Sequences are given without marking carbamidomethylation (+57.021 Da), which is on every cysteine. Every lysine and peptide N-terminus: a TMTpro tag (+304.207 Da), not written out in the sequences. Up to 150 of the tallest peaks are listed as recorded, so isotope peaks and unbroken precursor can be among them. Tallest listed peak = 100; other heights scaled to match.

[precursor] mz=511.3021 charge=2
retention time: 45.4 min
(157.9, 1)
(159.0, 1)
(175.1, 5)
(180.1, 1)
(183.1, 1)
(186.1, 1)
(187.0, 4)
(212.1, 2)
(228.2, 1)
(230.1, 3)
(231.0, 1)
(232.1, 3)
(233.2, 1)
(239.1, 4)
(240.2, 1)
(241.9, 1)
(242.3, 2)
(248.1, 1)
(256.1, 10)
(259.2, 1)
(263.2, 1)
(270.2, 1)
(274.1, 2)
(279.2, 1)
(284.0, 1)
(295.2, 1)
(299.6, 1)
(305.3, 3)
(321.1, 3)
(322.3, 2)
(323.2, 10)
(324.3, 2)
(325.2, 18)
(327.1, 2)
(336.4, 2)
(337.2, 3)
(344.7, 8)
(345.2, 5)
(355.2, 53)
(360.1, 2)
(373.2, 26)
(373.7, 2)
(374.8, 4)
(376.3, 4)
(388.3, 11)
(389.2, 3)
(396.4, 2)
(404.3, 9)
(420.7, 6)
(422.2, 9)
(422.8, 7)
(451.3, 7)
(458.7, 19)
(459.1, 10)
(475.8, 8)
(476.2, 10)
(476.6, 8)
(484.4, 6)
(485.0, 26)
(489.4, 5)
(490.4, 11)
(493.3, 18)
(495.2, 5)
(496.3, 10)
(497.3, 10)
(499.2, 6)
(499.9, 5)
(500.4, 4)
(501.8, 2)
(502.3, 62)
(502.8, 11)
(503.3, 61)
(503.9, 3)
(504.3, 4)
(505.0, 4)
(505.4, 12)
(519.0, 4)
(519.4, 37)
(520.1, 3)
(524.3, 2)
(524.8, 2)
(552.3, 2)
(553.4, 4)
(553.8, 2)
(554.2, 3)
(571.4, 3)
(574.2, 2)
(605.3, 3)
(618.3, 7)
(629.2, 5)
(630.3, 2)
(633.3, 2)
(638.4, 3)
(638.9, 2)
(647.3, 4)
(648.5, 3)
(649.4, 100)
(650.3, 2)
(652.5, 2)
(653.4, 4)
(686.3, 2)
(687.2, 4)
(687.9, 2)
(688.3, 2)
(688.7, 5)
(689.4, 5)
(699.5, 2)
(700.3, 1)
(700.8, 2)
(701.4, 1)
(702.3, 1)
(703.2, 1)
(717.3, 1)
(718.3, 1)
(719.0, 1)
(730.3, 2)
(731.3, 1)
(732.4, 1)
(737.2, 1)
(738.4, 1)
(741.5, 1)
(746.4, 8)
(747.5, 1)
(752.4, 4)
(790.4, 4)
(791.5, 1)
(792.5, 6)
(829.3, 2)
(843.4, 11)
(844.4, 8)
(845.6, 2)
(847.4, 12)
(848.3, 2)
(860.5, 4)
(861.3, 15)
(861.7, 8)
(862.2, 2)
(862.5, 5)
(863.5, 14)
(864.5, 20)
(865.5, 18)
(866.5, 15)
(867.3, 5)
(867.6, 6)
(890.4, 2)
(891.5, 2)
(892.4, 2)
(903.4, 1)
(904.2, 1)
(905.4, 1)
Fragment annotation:
175.1: y1 +R
232.1: y2 +G
519.4: y5 +DAT
689.4: b4
790.4: b5 +T
847.4: b6 +G
376.3: a1
404.3: b1 or y4
502.3: precursor-H2O++
791.5: b5 isotope
848.3: b6 isotope
Peptide candidates:
- VVDATGR (confidence 0.40)
- VDAVSAR (confidence 0.35)
- other (confidence 0.25)
Observed mass: 1020.590 Da

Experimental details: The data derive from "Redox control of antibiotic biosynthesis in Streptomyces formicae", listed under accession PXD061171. Sample organism: Streptomyces formicae. Recorded for this sample: material: whole-cell biomass; medium: SFM agar; time: 5 days growth. Proteolysis: trypsin. Which instrument and fragmentation? Orbitrap Eclipse and CID. Low-resolution MS/MS; allow 0.5 m/z on fragment masses.